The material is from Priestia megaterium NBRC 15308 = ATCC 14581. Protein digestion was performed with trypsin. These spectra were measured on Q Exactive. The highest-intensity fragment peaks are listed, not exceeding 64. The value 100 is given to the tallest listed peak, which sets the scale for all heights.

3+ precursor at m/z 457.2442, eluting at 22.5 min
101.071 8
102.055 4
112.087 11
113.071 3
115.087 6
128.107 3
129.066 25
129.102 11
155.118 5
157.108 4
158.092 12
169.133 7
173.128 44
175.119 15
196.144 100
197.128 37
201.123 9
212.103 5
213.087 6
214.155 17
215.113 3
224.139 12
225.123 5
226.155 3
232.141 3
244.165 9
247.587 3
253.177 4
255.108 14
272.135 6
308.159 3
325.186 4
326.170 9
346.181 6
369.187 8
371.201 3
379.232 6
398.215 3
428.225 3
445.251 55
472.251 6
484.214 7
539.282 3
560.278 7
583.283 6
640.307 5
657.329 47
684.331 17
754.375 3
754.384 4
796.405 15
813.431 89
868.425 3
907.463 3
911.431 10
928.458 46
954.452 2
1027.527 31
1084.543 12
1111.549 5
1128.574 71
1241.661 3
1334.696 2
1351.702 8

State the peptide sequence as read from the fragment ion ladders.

A precursor at m/z 457.2442 with charge 3+ means a neutral mass of 1368.711 Da.

y ions, from the C-terminus, starting at water plus a proton (19.018):
y1 175.119: +156.101 = R
y2 232.141: +57.022 = G
y3 346.181: +114.040 = N
y4 445.251: +99.070 = V
y5 560.278: +115.027 = D
y6 657.329: +97.051 = P
y7 813.431: +156.102 = R
y8 928.458: +115.027 = D
y9 1027.527: +99.069 = V
y10 1128.574: +101.047 = T
y11 1241.661: +113.087 = L/I
Remaining mass between the last y ion and MH+: 128.06 = Q

The peptide that matches is QITVDRPDVNGR, with a calculated mass of 1368.711 Da. Telling L from I takes more than these masses.

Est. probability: 99%
Interpreted peaks: 813.431: y7 | 1128.574: y10 | 445.251: y4 | 657.329: y6 | 928.458: y8 | 173.128: int. TV-CO | 1027.527: y9 | 214.155: a2 | 175.119: y1 | 796.405: y7-NH3 | 224.139: b2-H2O | 158.092: y1-NH3 | 112.087: R-NH3 immonium | 911.431: y8-NH3 | 326.170: b3-NH3 | 201.123: int. TV | 101.071: a1 | 369.187: int. DRP | 484.214: int. DRPD | 560.278: y5 | 472.251: int. TVDR | 213.087: int. PD | 346.181: y3 | 272.135: int. DR | 1111.549: y10-NH3 | 225.123: b2-NH3 | 640.307: y6-NH3 | 157.108: y1-H2O | 325.186: b3-H2O | 428.225: y4-NH3 | 215.113: y2-NH3 | 232.141: y2 | 907.463: b8-H2O | 371.201: int. VDR | 1241.661: y11 | 398.215: y7-H2O 2+ | 539.282: b5-H2O